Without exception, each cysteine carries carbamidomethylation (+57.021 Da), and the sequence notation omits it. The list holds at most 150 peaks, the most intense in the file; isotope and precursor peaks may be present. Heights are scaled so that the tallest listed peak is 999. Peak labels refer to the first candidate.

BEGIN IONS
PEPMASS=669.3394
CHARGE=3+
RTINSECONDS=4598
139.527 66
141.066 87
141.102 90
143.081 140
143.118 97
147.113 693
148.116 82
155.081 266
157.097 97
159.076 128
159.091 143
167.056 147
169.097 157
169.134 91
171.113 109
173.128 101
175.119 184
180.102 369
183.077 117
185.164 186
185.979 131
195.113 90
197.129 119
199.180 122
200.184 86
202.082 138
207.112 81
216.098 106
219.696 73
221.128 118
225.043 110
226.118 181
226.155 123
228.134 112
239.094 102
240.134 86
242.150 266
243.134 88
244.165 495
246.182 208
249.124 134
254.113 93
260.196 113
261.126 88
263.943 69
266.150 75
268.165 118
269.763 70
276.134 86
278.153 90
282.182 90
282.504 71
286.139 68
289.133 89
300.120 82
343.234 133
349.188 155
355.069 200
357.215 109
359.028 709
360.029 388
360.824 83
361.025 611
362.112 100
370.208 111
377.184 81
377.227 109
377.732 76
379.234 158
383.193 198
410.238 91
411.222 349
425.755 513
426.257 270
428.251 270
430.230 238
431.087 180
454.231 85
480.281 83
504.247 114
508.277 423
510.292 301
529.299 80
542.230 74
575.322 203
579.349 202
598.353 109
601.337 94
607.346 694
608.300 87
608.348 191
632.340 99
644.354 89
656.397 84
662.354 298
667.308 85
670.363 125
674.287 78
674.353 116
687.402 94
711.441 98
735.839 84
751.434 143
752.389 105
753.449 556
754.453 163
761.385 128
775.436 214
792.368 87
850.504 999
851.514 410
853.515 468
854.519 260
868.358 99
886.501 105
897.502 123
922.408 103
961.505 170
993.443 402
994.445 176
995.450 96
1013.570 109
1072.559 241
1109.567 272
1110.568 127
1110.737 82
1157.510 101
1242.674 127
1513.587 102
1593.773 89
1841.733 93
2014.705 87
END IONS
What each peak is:
- y1 +K, 147.113
- y2 +P, 244.165
- y3 +V, 343.234
- y6 +ALE, 656.397
- y7 +P, 753.449
- y7²⁺, 377.227
- y8 +P, 850.504
- y8²⁺, 425.755
- y9 +Y, 1013.570
- b2 +SN, 202.082
- b3 +C, 362.112
- b6 +KPS, 674.287
- b8 +TF, 922.408
- b9 +A, 993.443
- y2-H2O, 226.155
- internal-PPA, 266.150
- internal-PAL, 282.182
- internal-PST, 286.139
- internal-PPAL, 379.234
- internal-PALE, 411.222
- internal-PSTFA, 504.247
- internal-PPALE, 508.277
- internal-PALEV, 510.292
- internal-PPALEV, 607.346
- internal-PSTFAY, 667.308
- y1 isotope, 148.116
- y7²⁺ isotope, 377.732
- y8²⁺ isotope, 426.257
- internal-PPALEV isotope, 608.348
- y7 isotope, 754.453
- y8 isotope, 851.514
- b9 isotope, 994.445
- b9 2nd isotope, 995.450
Candidates, best first:
1) SNCKPSTFAYPPALEVPK	0.99
Mods: only the fixed ones
Formula: C91H140N22O27S
Calculated mass: 2004.9979 Da
Matched intensity: 37%
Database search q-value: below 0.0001
Protein match: 26S proteasome non-ATPase regulatory subunit 1 (psmd1, A0A8C4GRV3)
Protein positions: 802-819
Species: Dicentrarchus labrax
Precursor neutral mass: 2004.996 Da
Residues the ladder does not order: S1-N2, K4-S6, T7-F8, A13-E15

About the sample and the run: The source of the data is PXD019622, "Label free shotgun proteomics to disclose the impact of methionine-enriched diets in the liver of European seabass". Organism(s): Dicentrarchus labrax. Sample details: material: liver; time: 85 days of feeding. The proteins had been digested by trypsin. Instrument | Q Exactive.